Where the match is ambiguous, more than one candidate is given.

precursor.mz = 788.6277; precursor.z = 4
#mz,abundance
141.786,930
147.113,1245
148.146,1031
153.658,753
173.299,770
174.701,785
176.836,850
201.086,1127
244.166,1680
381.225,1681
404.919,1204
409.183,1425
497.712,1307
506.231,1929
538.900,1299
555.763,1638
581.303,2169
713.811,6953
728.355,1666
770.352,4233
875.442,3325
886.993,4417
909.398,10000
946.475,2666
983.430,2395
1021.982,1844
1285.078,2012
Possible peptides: {"SDIRHDETGVSNDLYDFLQAFFAEHPK": "90%"}
Formula: C141H203N37O46; Monoisotopic mass: 3150.4683 Da; Share of listed intensity explained: 65%; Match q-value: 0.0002; Precursor neutral mass: 3150.482 Da
Peak identities: y1 (147.113) | int. AE (201.086) | y2 (244.166) | y3 (381.225) | b9-NH3++ (497.712) | b9++ (506.231) | b10++ (555.763) | y5 (581.303) | b13++ (713.811) | b14++ (770.352) | y7 (875.442) | b16++ (909.398) | y8 (946.475)

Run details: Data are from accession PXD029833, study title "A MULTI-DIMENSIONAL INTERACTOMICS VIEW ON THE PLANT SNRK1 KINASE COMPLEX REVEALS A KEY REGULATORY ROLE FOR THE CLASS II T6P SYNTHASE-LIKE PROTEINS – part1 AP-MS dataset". In terms of species, the sample is from Arabidopsis thaliana. GSrhino tag affinity purification on IgG magnetic beads from total protein extracts (some with DSP cross-linking or digitonin, or TAP), on-bead or in-solution Trypsin/Lys-C digestion, label-free LC-MS/MS on LTQ Orbitrap Velos or Q Exactive. Cleaved with trypsin.